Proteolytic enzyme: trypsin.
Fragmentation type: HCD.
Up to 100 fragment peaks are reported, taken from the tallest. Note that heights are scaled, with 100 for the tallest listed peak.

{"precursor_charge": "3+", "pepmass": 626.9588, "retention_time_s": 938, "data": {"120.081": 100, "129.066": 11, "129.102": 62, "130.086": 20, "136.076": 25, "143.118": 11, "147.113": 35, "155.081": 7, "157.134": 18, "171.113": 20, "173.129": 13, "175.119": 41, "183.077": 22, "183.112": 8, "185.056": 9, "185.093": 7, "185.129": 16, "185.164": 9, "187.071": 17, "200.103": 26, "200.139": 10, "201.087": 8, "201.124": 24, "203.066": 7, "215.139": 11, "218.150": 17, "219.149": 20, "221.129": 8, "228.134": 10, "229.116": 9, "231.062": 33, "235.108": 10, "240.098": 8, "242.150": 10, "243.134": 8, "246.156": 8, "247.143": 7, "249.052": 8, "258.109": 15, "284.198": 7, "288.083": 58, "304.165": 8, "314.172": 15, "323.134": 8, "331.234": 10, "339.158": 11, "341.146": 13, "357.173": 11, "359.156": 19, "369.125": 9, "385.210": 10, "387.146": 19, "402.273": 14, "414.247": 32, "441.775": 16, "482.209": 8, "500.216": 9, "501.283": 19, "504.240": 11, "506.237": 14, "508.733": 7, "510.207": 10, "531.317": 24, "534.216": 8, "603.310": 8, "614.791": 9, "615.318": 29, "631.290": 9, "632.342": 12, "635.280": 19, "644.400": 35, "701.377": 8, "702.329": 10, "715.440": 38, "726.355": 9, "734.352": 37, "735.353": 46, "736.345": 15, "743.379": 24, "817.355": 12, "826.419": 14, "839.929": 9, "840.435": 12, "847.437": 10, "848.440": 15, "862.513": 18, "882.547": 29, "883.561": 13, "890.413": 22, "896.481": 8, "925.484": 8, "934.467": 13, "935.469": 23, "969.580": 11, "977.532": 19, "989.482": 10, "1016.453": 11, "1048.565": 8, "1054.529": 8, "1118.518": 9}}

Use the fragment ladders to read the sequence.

Neutral mass 1877.855 Da (precursor m/z 626.9588, 3+).

y series read C-terminus first; origin at water plus a proton (19.018):
y1 175.119: +156.101 = R
y2 246.156: +71.037 = A
y4 414.247: +168.091 = a gap that could be A + P
y5 501.283: +87.036 = S
y6 615.318: +114.035 = N
y7 743.379: +128.061 = Q
y8 890.413: +147.034 = M(+15.99)
y9 989.482: +99.069 = V
y10 1118.518: +129.036 = E
Going from the last y ion to the whole peptide (MH+): 760.34 = an unresolved gap

The b ladder begins at 1.007 (a proton) and is read from the N-terminus:
b2 231.062: +230.055 = maybe D + D
b3 288.083: +57.021 = G
b4 387.146: +99.063 = V
b5 534.216: +147.070 = F

Given the precursor mass, the b ion at 534.216 and the y ion at 1118.518 break bonds that are 227.14 apart: a gap that could be A + R, or L/I + N, or Q + V

What the steps support is [230.055]GVF[227.14]EVM[+15.9949]QNS[168.091]AR; they leave the rest open.

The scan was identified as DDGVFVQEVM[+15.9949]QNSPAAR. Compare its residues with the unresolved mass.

DD weighs 230.054, for the gap of 230.055.
VQ weighs 227.127, for the gap of 227.14.
PA weighs 168.090, for the gap of 168.091.
Peptide mass: 1877.858 Da (calculated).

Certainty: 99%
Fragment ions: 175.119 [y1]; 246.156 [y2]; 414.247 [y4]; 501.283 [y5]; 615.318 [y6]; 743.379 [y7]; 890.413 [y8]; 989.482 [y9]; 1118.518 [y10]; 231.062 [b2]; 288.083 [b3]; 387.146 [b4]; 534.216 [b5]; 726.355 [y7-NH3]; 826.419 [y8-CH4SO]; 925.484 [y9-CH4SO]; 1054.529 [y10-CH4SO]; 614.791 [y11-H2O^2+]; 203.066 [a2]; 359.156 [a4]; 304.165 [int. GVF]; 120.081 [immonium F]